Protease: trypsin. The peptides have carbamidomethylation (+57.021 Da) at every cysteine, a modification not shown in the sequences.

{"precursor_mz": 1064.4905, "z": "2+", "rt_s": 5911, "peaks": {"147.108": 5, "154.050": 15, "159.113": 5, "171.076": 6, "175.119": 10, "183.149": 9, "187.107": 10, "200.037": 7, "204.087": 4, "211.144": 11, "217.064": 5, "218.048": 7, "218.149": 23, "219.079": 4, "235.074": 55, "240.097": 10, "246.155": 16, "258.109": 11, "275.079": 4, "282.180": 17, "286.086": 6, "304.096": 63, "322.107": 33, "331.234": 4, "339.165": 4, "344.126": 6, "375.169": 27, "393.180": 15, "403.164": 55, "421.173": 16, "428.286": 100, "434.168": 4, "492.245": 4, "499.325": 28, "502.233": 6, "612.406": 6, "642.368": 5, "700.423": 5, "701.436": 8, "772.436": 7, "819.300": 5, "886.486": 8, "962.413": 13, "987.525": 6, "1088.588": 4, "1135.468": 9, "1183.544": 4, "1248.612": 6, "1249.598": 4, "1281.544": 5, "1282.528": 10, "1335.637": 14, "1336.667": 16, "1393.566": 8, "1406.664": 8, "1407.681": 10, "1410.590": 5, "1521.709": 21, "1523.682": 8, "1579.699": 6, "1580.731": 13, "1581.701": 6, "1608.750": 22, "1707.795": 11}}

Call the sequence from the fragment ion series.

Neutral precursor mass: 2126.966 Da, from m/z 1064.4905 at charge 2+.

y-ion ladder, read starting at the C-terminus, from H2O plus a proton (19.018):
y2 218.149: +199.131 = possibly A + K (order not shown)
y3 331.234: +113.085 = L/I
y4 428.286: +97.052 = P
y5 499.325: +71.039 = A
y6 612.406: +113.081 = L/I
y7 772.436: +160.030 = C(+57.02)
y8 886.486: +114.050 = N
y9 987.525: +101.039 = T
y10 1088.588: +101.063 = T
y11 1248.612: +160.024 = C(+57.02)
y12 1335.637: +87.025 = S
y13 1406.664: +71.027 = A
y14 1521.709: +115.045 = perhaps D
y15 1608.750: +87.041 = S
Last y -> MH+ (whole peptide): 519.22 = a stretch that the mass alone does not identify

b series read N-terminus first; origin at a proton (1.007):
b2 235.074: +234.067 = possibly M(+15.99) + S (order not shown)
b3 322.107: +87.033 = S
b4 421.173: +99.066 = V

Between the cleavages of b 421.173 and y 1608.750, by the precursor mass: 99.06 = V

Putting the steps together: [gap 234.067]SVVS[gap 115.045]ASCTTNCLAPL[gap 199.131]. This is not a full sequence. L stands for leucine or isoleucine, which have the same mass.

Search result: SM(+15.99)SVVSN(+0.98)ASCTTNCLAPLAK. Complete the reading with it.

234.067 = SM(+15.99) (calculated 234.067)
115.045 = N(+0.98) (calculated 115.027)
199.131 = AK (calculated 199.132)
Total: 2126.965 Da calculated, 2126.966 Da from the precursor.

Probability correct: 98%
Peak annotations: {"y(2)": 218.149, "y(3)": 331.234, "y(4)": 428.286, "y(5)": 499.325, "y(6)": 612.406, "y(7)": 772.436, "y(8)": 886.486, "y(9)": 987.525, "y(10)": 1088.588, "y(11)": 1248.612, "y(12)": 1335.637, "y(13)": 1406.664, "y(14)": 1521.709, "y(15)": 1608.750, "y(16)": 1707.795, "b(2)": 235.074, "b(3)": 322.107, "b(4)": 421.173, "b(2)-CH4SO": 171.076, "b(2)-H2O": 217.064, "b(3)-CH4SO": 258.109, "b(3)-H2O": 304.096, "b(4)-H2O": 403.164, "b(5)-H2O": 502.233, "a(4)": 393.180, "internal SV-CO": 159.113, "internal PL-CO": 183.149, "internal SV": 187.107, "internal PL": 211.144, "internal NC": 275.079, "internal LAP": 282.180}